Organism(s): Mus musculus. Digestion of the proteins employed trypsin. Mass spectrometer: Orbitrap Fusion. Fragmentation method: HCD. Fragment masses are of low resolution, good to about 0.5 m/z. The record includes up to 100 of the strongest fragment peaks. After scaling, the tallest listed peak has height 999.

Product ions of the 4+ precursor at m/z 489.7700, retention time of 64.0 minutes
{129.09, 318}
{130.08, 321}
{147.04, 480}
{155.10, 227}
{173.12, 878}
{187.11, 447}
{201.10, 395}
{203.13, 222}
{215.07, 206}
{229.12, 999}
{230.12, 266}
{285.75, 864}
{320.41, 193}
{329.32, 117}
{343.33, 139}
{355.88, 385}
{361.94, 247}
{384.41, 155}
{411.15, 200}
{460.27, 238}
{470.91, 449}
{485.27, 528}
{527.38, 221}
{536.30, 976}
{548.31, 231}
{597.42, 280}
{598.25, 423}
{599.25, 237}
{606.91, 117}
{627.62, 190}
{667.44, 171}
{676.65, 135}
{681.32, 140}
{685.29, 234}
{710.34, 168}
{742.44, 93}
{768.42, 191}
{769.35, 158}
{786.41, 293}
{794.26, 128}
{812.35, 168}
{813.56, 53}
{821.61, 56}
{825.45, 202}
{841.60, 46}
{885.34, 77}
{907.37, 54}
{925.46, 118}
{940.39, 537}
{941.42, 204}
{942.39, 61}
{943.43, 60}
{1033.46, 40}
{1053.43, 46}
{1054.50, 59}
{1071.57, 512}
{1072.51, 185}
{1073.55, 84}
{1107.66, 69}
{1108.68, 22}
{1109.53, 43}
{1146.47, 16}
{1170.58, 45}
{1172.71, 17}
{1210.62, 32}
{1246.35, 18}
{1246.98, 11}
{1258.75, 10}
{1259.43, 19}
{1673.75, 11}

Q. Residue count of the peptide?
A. Its length is 17 residues.

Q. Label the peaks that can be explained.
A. 147.04 y1+ +K, 460.27 y4+ +TVL, 597.42 y5+ +H, 710.34 y6+ +I, 355.88 y6++, 825.45 y7+ +D, 940.39 y8+ +D, 470.91 y8++, 1071.57 y9+ +M, 536.30 y9++, 1170.58 y10+ +V, 215.07 b2+ +TL, 598.25 b5+ +RNL, 685.29 b6+ +S, 786.41 b7+ +T, 885.34 b8+ +V, 129.09 y1-H2O+, 130.08 y1-NH3+, 1053.43 y9-H2O+, 1054.50 y9-NH3+, 667.44 b6-H2O+, 768.42 b7-H2O+, 187.11 a2+, 343.33 b6++ or a3+, 527.38 y9-H2O++ or b14-H2O+++, 941.42 y8+ isotope, 1072.51 y9+ isotope

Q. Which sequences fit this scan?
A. TLRNLSTVMDDIHTVLK
Estimated probability: 99%

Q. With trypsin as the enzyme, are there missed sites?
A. Missed cleavage count: 1; located after R3.

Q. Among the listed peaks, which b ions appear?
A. b2, b5, b6, b7 and b8.

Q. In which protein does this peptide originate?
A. Cell division cycle and apoptosis regulator protein 1 (Ccar1, Q8CH18), residues 1110 to 1126.